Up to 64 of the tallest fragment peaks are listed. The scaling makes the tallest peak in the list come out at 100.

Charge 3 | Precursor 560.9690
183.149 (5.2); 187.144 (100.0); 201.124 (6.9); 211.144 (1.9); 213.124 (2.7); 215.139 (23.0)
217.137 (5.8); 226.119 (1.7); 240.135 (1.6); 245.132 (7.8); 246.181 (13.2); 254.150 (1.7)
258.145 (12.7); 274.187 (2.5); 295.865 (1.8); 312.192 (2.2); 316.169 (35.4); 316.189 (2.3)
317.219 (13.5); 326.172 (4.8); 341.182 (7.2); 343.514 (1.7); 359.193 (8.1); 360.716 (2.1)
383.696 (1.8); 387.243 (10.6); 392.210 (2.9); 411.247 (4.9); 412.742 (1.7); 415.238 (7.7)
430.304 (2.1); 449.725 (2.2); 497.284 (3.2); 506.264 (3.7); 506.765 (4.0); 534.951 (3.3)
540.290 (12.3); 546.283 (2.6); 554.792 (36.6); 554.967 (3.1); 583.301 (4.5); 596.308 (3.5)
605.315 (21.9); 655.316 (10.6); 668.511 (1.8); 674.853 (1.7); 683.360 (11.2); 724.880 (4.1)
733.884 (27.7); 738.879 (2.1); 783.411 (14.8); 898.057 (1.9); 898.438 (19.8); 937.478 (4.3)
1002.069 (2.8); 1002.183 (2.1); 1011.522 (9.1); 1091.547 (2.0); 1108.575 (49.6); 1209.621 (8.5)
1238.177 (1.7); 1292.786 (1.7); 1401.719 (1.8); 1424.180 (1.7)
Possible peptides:
- TLTGVTPLDKDEHVR (0.99)
Mods: none
Precursor error: +0.5 ppm
Share of listed intensity explained: 74%
Bond coverage: 11 of 14
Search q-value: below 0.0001
Protein match: DNA repair protein RecN (recN, Q8KC12)
Position in protein: 525-539
Species: Chlorobaculum tepidum
Stretches of unproven order: T1-L2, G4-V5, V14-R15
Annotation: 183.149 [PL-CO internal], 187.144 [a2], 201.124 [VT internal], 211.144 [PL internal], 215.139 [b2], 240.135 [TGV-H2O internal], 258.145 [TGV internal], 274.187 [y2], 312.192 [TPL internal], 316.189 [b3], 326.172 [PLD internal], 359.193 [TGVT internal], 383.696 [y6-NH3++], 392.210 [y6++], 411.247 [y3], 449.725 [y7++], 506.264 [y8++], 506.765 [y8++ 13C], 540.290 [y4], 546.283 [y9-NH3++], 554.792 [y9++], 554.967 [precursor-H2O+++], 596.308 [y10-H2O++], 605.315 [y10++], 655.316 [y5], 674.853 [y12-NH3++], 683.360 [y12++], 724.880 [y13-H2O++], 733.884 [y13++], 783.411 [y6], 898.438 [y7], 1011.522 [y8], 1091.547 [y9-NH3], 1108.575 [y9], 1209.621 [y10]

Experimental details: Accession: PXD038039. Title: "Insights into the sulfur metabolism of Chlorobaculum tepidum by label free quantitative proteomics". Organism: Chlorobaculum tepidum TLS. The digest was prepared with trypsin. The method of fragmentation was HCD.